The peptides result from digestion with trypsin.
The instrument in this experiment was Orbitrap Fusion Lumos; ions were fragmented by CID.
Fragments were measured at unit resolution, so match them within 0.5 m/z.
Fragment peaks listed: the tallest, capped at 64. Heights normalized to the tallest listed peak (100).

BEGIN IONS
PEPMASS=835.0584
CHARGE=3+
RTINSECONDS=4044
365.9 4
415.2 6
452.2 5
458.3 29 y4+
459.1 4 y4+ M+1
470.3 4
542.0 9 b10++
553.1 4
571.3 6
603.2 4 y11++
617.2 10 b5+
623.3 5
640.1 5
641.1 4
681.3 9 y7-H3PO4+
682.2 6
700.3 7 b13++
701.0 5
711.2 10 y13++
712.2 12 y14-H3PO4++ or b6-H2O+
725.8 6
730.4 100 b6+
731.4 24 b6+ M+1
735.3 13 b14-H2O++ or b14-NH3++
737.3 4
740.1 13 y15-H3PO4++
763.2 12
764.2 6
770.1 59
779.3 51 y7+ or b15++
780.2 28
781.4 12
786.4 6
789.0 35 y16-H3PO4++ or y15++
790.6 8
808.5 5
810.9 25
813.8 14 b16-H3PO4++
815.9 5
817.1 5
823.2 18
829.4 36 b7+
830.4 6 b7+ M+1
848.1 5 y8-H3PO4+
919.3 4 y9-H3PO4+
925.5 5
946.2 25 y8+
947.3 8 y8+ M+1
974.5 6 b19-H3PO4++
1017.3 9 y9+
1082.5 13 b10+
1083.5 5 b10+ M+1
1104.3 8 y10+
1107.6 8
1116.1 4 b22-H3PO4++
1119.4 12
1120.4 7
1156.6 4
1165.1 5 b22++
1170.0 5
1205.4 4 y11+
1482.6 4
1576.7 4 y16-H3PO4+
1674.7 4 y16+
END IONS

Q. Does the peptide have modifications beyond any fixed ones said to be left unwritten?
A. Yes. Modification(s): a TMT 6/10/11-plex tag on the N-terminus, phosphorylation on S16 and phosphorylation on S19.

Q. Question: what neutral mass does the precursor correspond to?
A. The calculation (m/z − 1.00728) × 3 returns 2502.153 Da.

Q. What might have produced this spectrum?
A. (+229.16)-GAASTLVPGVSETSAS(+79.97)PGS(+79.97)PSVR
Reliability: fairly high

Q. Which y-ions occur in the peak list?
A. y4, y8, y9, y10, y11, y13 and y16.

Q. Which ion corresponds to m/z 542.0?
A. mz=542.0; ion=b10++; description=the first 10 residues (GAASTLVPGV), charge 2+